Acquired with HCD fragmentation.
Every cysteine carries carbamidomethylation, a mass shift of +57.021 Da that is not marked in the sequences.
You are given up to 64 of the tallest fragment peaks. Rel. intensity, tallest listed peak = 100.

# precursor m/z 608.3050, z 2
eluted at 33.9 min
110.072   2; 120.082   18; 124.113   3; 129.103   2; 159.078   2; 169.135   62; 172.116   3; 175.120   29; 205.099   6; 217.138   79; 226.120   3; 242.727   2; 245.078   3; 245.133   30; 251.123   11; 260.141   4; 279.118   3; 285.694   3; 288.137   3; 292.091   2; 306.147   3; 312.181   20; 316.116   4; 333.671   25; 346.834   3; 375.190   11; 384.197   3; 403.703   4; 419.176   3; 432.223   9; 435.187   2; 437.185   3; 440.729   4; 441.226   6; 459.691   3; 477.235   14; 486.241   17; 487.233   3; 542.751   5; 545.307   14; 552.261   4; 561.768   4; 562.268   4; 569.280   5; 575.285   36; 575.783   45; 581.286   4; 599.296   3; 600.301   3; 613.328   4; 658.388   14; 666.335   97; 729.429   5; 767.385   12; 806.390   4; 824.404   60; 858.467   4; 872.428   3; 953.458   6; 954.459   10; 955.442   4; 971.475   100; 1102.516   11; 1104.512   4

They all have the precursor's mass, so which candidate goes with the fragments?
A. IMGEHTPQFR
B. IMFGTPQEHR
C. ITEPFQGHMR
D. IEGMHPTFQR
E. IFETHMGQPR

B = IMFGTPQEHR.

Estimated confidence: 99%
Peak annotations: 971.475 [y8], 666.335 [y5], 217.138 [a2], 824.404 [y7], 245.133 [b2], 175.120 [y1], 333.671 [y5²⁺], 312.181 [y2], 120.082 [F immonium], 486.241 [y8²⁺], 477.235 [y8-H2O²⁺], 767.385 [y6], 375.190 [y6-H2O²⁺], 251.123 [int MF-CO], 1102.516 [y9], 205.099 [int FG], 441.226 [y3], 953.458 [y8-H2O], 569.280 [y4], 542.751 [y9-H2O²⁺], 403.703 [y7-H2O²⁺], 552.261 [y4-NH3], 806.390 [y7-H2O], 279.118 [int MF], 384.197 [y6²⁺], 599.296 [prec-H2O²⁺], 226.120 [int PQ], 306.147 [int FGT], 288.137 [int FGT-H2O], 437.185 [int MFGT], 110.072 [H immonium], 159.078 [int GT]